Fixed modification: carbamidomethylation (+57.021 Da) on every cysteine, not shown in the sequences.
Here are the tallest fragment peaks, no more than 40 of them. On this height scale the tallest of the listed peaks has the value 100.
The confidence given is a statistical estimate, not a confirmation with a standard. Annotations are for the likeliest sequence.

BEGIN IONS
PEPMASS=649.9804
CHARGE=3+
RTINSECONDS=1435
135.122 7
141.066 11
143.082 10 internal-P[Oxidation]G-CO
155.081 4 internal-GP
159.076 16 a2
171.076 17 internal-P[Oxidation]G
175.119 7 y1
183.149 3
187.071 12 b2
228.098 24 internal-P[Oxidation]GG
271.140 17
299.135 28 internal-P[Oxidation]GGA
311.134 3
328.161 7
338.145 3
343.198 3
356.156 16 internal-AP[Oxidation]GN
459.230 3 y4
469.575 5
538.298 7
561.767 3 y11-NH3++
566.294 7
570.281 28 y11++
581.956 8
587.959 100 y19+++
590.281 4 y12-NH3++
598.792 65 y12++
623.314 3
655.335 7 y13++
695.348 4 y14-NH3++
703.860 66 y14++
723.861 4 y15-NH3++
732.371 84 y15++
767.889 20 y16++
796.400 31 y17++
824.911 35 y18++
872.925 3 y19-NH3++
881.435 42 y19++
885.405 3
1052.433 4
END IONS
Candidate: GEP[Oxidation]GGAGPIGPP[Oxidation]GERGAP[Oxidation]GNR, probability 70% / something else, probability 30%
Observed mass: 1946.919 Da

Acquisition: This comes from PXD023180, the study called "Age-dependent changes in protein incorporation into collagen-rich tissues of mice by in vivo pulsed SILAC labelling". The sample analysed here came from Mus musculus. Male mice were fed a heavy-lysine SILAC diet for 3-week pulses at different ages (weaning to 7 weeks, with or without a 3-week light chase; 12–15 weeks; 42–45 weeks). The study measured new protein incorporation into cartilage, bone, skin and plasma to follow proteome turnover during skeletal growth and ageing. Recorded for this sample: treatment: pulsed SILAC heavy lysine diet. The proteins had been digested by trypsin. Fragment ions were generated by HCD.